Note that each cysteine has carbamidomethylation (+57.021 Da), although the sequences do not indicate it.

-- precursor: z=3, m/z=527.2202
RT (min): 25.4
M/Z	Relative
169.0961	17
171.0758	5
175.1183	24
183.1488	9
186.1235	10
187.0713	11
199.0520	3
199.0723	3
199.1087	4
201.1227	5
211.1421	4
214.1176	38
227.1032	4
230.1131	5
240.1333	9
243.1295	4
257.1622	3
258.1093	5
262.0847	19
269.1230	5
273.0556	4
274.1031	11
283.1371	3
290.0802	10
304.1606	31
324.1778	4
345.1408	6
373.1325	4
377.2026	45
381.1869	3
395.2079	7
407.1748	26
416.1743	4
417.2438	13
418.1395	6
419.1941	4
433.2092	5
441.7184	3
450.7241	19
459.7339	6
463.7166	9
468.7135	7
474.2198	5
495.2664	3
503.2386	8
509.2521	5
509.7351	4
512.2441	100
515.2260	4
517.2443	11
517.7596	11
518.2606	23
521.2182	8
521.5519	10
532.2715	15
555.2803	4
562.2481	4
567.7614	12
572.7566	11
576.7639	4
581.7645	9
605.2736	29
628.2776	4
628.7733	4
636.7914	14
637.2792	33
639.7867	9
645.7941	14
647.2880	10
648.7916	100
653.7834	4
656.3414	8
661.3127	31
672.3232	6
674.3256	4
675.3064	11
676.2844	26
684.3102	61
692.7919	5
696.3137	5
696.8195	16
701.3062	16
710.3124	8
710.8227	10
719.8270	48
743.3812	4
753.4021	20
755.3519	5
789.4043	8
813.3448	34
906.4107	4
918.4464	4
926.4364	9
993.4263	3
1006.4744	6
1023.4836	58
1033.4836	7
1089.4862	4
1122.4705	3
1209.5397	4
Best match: CEQEDEKEDLER
Est. probability: 0.99
Also possible: -
Mods: only the fixed ones; Theoretical neutral mass: 1578.6468 Da; Share of listed intensity explained: 26%; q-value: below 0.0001; Measured neutral mass: 1578.639 Da
Peaks accounted for: 175.1183 is y1, 262.0847 is a2, 290.0802 is b2, 304.1606 is y2, 373.1325 is internal-QED, 395.2079 is y6^2, 417.2438 is y3, 418.1395 is b3, 450.7241 is y7-18^2, 459.7339 is y7^2, 517.2443 is y8^2, 521.2182 is p-18^3, 521.5519 is p-17^3, 532.2715 is y4, 572.7566 is y9-18^2, 581.7645 is y9^2, 636.7914 is y10-18^2, 637.2792 is y10-17^2, 645.7941 is y10^2, 661.3127 is y5, 701.3062 is y11-18^2, 710.3124 is y11^2, 789.4043 is y6, 918.4464 is y7, 1033.4836 is y8

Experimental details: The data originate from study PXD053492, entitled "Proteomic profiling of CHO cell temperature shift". Sample species: Cricetulus griseus. Sample conditions: strain: CHO-K1 (monoclonal antibody producing); material: cells; medium: SFM-II; treatment: temperature shift to 31 °C. enzyme=trypsin. The spectra come from Orbitrap Eclipse, and fragmentation was by HCD.